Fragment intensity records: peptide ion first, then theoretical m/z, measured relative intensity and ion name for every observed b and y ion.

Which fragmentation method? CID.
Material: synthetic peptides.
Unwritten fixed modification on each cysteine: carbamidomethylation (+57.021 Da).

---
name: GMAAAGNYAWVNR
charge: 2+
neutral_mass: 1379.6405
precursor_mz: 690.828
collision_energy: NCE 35
mass: [260.106,289.162,331.143,388.230,402.181,459.202,525.759,561.278,573.245,574.310,596.797,645.347,662.317,736.308,807.345,808.410,922.453,979.474,993.425,1050.512,1092.493,1121.549,1192.586,1206.536]
ab: [7,24,12,52,21,7,2,13,4,84,22,52,8,11,28,41,22,100,25,48,26,10,3,7]
ann: ["b3+","y2+","b4+","y3+","b5+","b6+","y9++","y10++","b7+","y4+","y11++","y5+","y12++","b8+","b9+","y6+","y7+","y8+","b10+","y9+","b11+","y10+","y11+","b12+"]

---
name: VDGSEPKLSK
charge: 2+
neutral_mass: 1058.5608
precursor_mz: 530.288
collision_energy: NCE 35
mass: [215.103,234.145,272.124,347.229,423.240,480.753,488.199,572.377,701.419,713.346,788.451,826.430,845.473,913.463,960.500]
ab: [5,3,1,4,100,33,4,26,7,2,3,5,19,5,6]
ann: ["b2+","y2+","b3+","y3+","y8++","y9++","b5+","y5+","y6+","b7+","y7+","b8+","y8+","b9+","y9+"]

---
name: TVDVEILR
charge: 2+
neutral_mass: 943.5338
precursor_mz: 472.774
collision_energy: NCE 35
mass: [175.119,201.123,288.203,315.203,316.150,372.716,401.287,415.219,422.250,530.330,544.261,629.398,657.345,744.425,770.429]
ab: [73,13,21,4,38,8,15,8,6,10,6,100,4,25,8]
ann: ["y1+","b2+","y2+","y5++","b3+","y6++","y3+","b4+","y7++","y4+","b5+","y5+","b6+","y6+","b7+"]

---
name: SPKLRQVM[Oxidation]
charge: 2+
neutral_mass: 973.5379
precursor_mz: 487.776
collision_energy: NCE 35
mass: [166.053,185.092,265.122,313.187,355.719,395.734,405.253,426.271,444.260,549.281,582.372,662.365,710.431,790.460,809.499]
ab: [5,5,2,6,4,100,29,7,20,14,3,22,3,9,9]
ann: ["y1+","b2+","y2+","b3+","b6++","y6++","b7++","b4+","y7++","y4+","b5+","y5+","b6+","y6+","b7+"]

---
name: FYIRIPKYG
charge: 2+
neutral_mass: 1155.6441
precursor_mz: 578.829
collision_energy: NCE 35
mass: [239.103,311.139,347.208,367.198,395.734,423.763,424.223,459.782,464.250,505.295,541.313,693.408,733.436,790.461,846.520,918.556,1009.583]
ab: [22,18,25,7,8,5,5,9,27,19,100,43,11,12,22,58,3]
ann: ["y2+","b2+","b5++","y3+","b6++","y7++","b3+","b7++","y4+","y8++","b8++","b5+","y6+","b6+","y7+","b7+","y8+"]

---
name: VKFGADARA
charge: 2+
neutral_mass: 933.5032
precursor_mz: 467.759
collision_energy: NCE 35
mass: [228.171,246.156,280.643,317.193,345.184,354.177,375.239,418.225,423.235,432.261,503.257,560.279,618.325,689.362,707.347]
ab: [25,2,2,30,3,1,11,16,16,28,5,26,21,2,100]
ann: ["b2+","y2+","y6++","y3+","b7++","y7++","b3+","y8++","b8++","b4+","y5+","y6+","b6+","b7+","y7+"]

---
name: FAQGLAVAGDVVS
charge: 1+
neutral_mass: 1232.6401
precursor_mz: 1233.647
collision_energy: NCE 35
mass: [588.314,646.341,687.382,717.378,758.420,815.441,830.462,887.483,930.468,1015.542,1029.536,1128.605]
ab: [2,2,8,1,9,3,2,2,17,15,61,100]
ann: ["b6+","y7+","b7+","y8+","b8+","b9+","y9+","y10+","b10+","y11+","b11+","b12+"]

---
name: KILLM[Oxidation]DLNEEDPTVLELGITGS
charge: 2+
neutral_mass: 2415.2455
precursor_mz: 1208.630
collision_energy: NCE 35
mass: [355.270,377.203,434.225,468.354,547.309,615.390,665.832,676.351,714.358,730.417,764.882,789.435,814.416,843.501,870.958,888.504,935.479,957.544,989.551,992.021,1020.532,1077.074,1086.604,1127.598,1156.109,1215.629,1330.656,1427.709,1459.716,1528.756,1573.759,1627.825,1686.843,1740.909,1801.870,1869.951,1983.036]
ab: [3,2,4,7,15,6,5,13,3,8,2,27,4,18,4,3,21,19,5,24,63,58,70,62,25,9,100,3,5,10,6,87,5,41,2,24,18]
ann: ["b3+","y4+","y5+","b4+","y6+","b5+","b11++","y7+","b12++","b6+","b13++","y8+","b14++","b7+","b15++","y9+","b16++","b8+","y10+","b17++","b18++","b19++","y11+","b20++","b21++","b10+","b11+","b12+","y14+","b13+","y15+","b14+","y16+","b15+","y17+","b16+","b17+"]

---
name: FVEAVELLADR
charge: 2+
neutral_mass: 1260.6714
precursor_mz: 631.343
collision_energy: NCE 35
mass: [247.144,290.146,361.183,376.187,443.753,447.224,474.267,508.275,546.292,557.809,587.351,675.335,716.394,788.419,815.462,886.499,901.503,972.540,1015.542,1087.567,1114.610]
ab: [23,24,73,15,1,31,55,7,53,5,42,22,100,41,47,38,65,32,84,5,1]
ann: ["b2+","y2+","y3+","b3+","y8++","b4+","y4+","y9++","b5+","y10++","y5+","b6+","y6+","b7+","y7+","y8+","b8+","b9+","y9+","b10+","y10+"]

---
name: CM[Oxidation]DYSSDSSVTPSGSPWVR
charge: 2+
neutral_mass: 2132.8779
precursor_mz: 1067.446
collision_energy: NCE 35
mass: [423.100,557.319,586.164,586.807,644.352,673.196,687.836,701.373,760.228,788.405,856.400,875.255,885.458,913.913,962.287,986.505,987.431,1049.319,1085.574,1148.387,1172.606,1249.435,1259.638,1374.665,1433.520,1461.697,1548.729,1577.573,1826.819,1959.774]
ab: [2,17,4,1,2,1,1,5,3,4,1,5,100,1,7,70,29,31,8,16,8,25,10,3,2,4,9,7,1,3]
ann: ["b3+","y4+","b4+","y11++","y5+","b5+","y13++","y6+","b6+","y7+","y16++","b7+","y8+","y17++","b8+","y9+","y18++","b9+","y10+","b10+","y11+","b11+","y12+","y13+","b13+","y14+","y15+","b15+","y17+","b18+"]

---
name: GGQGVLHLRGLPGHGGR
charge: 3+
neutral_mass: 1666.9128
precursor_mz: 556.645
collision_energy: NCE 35
mass: [175.119,213.614,242.125,243.109,289.162,290.651,300.130,325.174,347.193,375.704,381.716,399.199,426.221,453.754,459.767,483.242,488.278,510.297,512.283,544.820,578.826,580.295,593.346,621.857,635.368,649.342,684.902,693.379,713.413,718.897,747.408,750.401,762.426,777.442,1088.632]
ab: [4,4,1,3,3,12,4,3,1,1,3,6,4,10,6,7,9,11,5,100,45,56,10,3,53,6,19,1,90,3,2,7,3,9,4]
ann: ["y1+","y4++","y5++","b3+","y3+","y6++","b4+","b7++","y7++","y8++","b8++","b5+","y4+","y9++","b9++","y5+","b10++","y10++","b6+","b11++","y11++","y6+","b12++","b13++","y12++","b7+","y13++","y7+","y14++","b15++","b16++","y8+","b8+","y15++","b11+"]

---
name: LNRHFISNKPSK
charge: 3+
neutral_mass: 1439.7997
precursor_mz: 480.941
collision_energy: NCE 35
mass: [147.113,228.134,234.145,261.151,330.687,331.198,334.685,384.235,387.229,391.227,434.743,459.293,460.764,491.764,521.294,529.293,555.812,573.336,604.338,607.344,647.854,660.367,664.365,668.363,773.452,781.447,920.520,982.522,1110.617]
ab: [1,2,4,13,6,17,100,7,13,70,19,24,24,8,50,3,26,13,5,11,37,88,22,32,25,10,4,2,1]
ann: ["y1+","b2+","y2+","b4++","y6++","y3+","b5++","b3+","y7++","b6++","b7++","y4+","y8++","b8++","b4+","y9++","b9++","y5+","b10++","y10++","b11++","y6+","y11++","b5+","y7+","b6+","y8+","b8+","b9+"]

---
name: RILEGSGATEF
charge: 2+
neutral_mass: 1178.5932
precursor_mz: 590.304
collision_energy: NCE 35
mass: [270.192,295.129,383.277,392.719,396.177,443.243,467.214,507.764,512.319,524.235,569.341,611.267,656.373,668.289,713.394,784.431,797.331,885.479,910.415,1014.521]
ab: [4,16,27,4,25,20,6,100,33,12,18,4,20,22,8,65,18,82,4,63]
ann: ["b2+","y2+","b3+","b8++","y3+","b9++","y4+","b10++","b4+","y5+","b5+","y6+","b6+","y7+","b7+","b8+","y8+","b9+","y9+","b10+"]

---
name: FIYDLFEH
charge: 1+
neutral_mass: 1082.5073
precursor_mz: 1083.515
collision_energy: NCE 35
mass: [424.223,432.188,539.250,545.272,652.334,660.299,799.403,823.362,928.445,936.446]
ab: [16,62,49,70,65,47,64,79,100,6]
ann: ["b3+","y3+","b4+","y4+","b5+","y5+","b6+","y6+","b7+","y7+"]